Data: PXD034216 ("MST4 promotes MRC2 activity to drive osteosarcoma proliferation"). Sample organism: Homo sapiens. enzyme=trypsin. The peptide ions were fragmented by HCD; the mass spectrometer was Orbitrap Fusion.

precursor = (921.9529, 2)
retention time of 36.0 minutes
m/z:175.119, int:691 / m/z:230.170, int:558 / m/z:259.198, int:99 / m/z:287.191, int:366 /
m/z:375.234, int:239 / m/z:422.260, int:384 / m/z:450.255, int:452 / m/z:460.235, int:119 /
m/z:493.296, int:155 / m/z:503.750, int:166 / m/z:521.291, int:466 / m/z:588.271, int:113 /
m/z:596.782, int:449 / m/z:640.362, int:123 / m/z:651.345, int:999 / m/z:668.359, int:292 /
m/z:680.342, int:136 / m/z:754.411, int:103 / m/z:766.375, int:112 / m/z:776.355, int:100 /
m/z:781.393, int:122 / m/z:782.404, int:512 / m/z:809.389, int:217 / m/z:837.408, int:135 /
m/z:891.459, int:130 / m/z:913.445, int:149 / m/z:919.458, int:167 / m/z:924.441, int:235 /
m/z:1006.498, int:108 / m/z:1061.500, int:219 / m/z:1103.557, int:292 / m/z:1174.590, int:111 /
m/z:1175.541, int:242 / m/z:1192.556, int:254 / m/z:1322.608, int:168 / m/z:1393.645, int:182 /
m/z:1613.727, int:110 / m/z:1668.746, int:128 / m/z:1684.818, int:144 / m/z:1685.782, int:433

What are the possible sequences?
  (tmt)-GYAFNHSADFETVR (99%)

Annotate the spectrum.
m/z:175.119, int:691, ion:y1+ / m/z:230.170, int:558, ion:whole tag / m/z:259.198, int:99, ion:a1+ / m/z:287.191, int:366, ion:b1+ /
m/z:375.234, int:239, ion:y3+ / m/z:422.260, int:384, ion:a2+ / m/z:450.255, int:452, ion:b2+ / m/z:460.235, int:119, ion:? /
m/z:493.296, int:155, ion:a3+ / m/z:503.750, int:166, ion:b7++ / m/z:521.291, int:466, ion:b3+ / m/z:588.271, int:113, ion:y10++ /
m/z:596.782, int:449, ion:b9++ / m/z:640.362, int:123, ion:a4+ / m/z:651.345, int:999, ion:y5+ / m/z:668.359, int:292, ion:b4+ /
m/z:680.342, int:136, ion:? / m/z:754.411, int:103, ion:a5+ / m/z:766.375, int:112, ion:y6+ / m/z:776.355, int:100, ion:b12-H2O++ /
m/z:781.393, int:122, ion:? / m/z:782.404, int:512, ion:b5+ / m/z:809.389, int:217, ion:? / m/z:837.408, int:135, ion:y7+ /
m/z:891.459, int:130, ion:a6+ / m/z:913.445, int:149, ion:p-NH3++ / m/z:919.458, int:167, ion:b6+ / m/z:924.441, int:235, ion:y8+ /
m/z:1006.498, int:108, ion:b7+ / m/z:1061.500, int:219, ion:y9+ / m/z:1103.557, int:292, ion:? / m/z:1174.590, int:111, ion:? /
m/z:1175.541, int:242, ion:y10+ / m/z:1192.556, int:254, ion:b9+ / m/z:1322.608, int:168, ion:y11+ / m/z:1393.645, int:182, ion:y12+ /
m/z:1613.727, int:110, ion:? / m/z:1668.746, int:128, ion:? / m/z:1684.818, int:144, ion:? / m/z:1685.782, int:433, ion:?

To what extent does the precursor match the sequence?
The m/z calculates to 921.9523, so the error is +0.7 ppm.

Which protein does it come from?
Actin-related protein 2 (ACTR2, P61160), residues 201 to 214.

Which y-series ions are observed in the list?
y1, y3, y5, y6, y7, y8, y9, y10, y11 and y12.

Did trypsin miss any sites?
Missed cleavages: none.